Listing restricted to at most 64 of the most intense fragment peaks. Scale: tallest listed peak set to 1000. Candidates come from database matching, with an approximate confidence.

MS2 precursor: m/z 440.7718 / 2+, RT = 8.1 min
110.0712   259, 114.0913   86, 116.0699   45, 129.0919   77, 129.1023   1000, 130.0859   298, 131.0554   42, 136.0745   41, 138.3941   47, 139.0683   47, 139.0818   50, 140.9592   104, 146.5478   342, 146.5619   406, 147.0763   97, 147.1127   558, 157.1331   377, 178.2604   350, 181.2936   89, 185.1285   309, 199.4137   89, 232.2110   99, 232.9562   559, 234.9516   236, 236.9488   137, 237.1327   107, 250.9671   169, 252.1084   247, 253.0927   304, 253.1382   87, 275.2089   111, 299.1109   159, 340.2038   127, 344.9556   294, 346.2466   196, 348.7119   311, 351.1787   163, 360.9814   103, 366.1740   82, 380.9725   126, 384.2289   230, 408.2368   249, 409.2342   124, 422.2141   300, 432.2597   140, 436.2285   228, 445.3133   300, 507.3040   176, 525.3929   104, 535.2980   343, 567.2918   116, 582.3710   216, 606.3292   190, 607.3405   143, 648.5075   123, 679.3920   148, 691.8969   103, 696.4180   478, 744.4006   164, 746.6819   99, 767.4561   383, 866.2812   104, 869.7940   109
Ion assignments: [(147.11, "y1 +K"), (275.21, "y2 +K"), (346.25, "y3 +A"), (445.31, "y4 +V"), (582.37, "y5 +H"), (696.42, "y6 +N"), (348.71, "y6++"), (767.46, "y7 +A"), (384.23, "y7++"), (185.13, "b2 +LA"), (436.23, "b4 +NH"), (535.30, "b5 +V"), (606.33, "b6 +A"), (129.10, "y1-H2O"), (130.09, "y1-NH3"), (679.39, "y6-NH3"), (340.20, "y6-NH3++"), (157.13, "a2"), (408.24, "a4"), (507.30, "a5"), (432.26, "precursor-NH3++"), (237.13, "int. HV"), (252.11, "int. NH"), (351.18, "int. NHV"), (422.21, "int. ANHV"), (110.07, "Imm-H")]
Candidate peptides:
  LANHVAKK (very strong)
Precursor mass error: +0.0 ppm; Matched intensity: 58%; Cleavages seen: 7 of 7; Organism: Homo sapiens

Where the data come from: Source species: Homo sapiens. Conditions of this sample: clinical group: acute myeloid leukemia; extract: HLA-bound peptides (immunoprecipitation). The peptides were not produced by a protease digestion step. Tandem mass spectra were obtained by HCD.